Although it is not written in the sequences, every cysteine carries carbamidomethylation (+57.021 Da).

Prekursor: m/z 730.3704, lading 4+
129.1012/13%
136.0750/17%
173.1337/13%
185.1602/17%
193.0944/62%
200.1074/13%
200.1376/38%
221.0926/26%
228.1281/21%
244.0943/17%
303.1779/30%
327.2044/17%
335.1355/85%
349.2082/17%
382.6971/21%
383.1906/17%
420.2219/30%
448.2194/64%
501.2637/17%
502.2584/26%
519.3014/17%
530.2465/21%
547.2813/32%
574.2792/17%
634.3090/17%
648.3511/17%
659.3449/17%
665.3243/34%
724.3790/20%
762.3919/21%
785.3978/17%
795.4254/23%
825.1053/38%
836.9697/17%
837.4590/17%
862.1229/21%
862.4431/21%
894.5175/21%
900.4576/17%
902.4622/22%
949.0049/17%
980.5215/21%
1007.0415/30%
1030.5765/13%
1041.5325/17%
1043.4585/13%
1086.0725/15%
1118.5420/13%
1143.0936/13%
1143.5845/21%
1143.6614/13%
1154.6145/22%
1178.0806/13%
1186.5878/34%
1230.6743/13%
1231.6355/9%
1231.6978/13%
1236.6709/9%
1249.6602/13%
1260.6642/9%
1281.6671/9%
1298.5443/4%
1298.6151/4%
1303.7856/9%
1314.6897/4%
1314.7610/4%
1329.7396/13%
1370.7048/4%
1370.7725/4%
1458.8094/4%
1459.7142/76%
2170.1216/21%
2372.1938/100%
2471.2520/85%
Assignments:
* 303.1779 = y3 +GAR
* 659.3449 = y6 +QID
* 902.4622 = y8 +DK
* 1030.5765 = y9 +K
* 1143.6614 = y10 +L
* 1230.6743 = y11 +S
* 1329.7396 = y12 +V
* 836.9697 = y15++ +MVL
* 949.0049 = y17++ +SH
* 2170.1216 = y20 +GTD
* 1143.0936 = y21++ +D
* 762.3919 = y21+++
* 2372.1938 = y22 +S
* 1186.5878 = y22++
* 2471.2520 = y23 +V
* 862.1229 = y24+++ +L
* 221.0926 = b2 +GY
* 335.1355 = b3 +N
* 448.2194 = b4 +L
* 547.2813 = b5 +V
* 634.3090 = b6 +S
* 1178.0806 = y22-NH3++
* 193.0944 = a2
* 420.2219 = a4
* 244.0943 = int DGA
* 327.2044 = int NLV
* 136.0750 = immonium Y
Candidates: {"GYNLVSDGTDSHMVLVSLKDKQIDGAR": "99%"}
Modified residues: none | Monoisotopic mass: 2917.4604 Da | Precursor mass error: -2.7 ppm | Backbone bonds with an ion: 15 of 26 | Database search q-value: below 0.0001 | Measured neutral mass: 2917.452 Da

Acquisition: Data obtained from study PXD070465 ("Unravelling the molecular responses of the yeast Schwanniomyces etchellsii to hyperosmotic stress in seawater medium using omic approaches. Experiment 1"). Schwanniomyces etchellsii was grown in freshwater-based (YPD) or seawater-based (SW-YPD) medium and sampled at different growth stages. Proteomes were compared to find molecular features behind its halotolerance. Sample details: organism: Schwanniomyces etchellsii; strain: CECT 11406; material: yeast cells. Digestion of the proteins employed trypsin. Instrument: TripleTOF 6600+.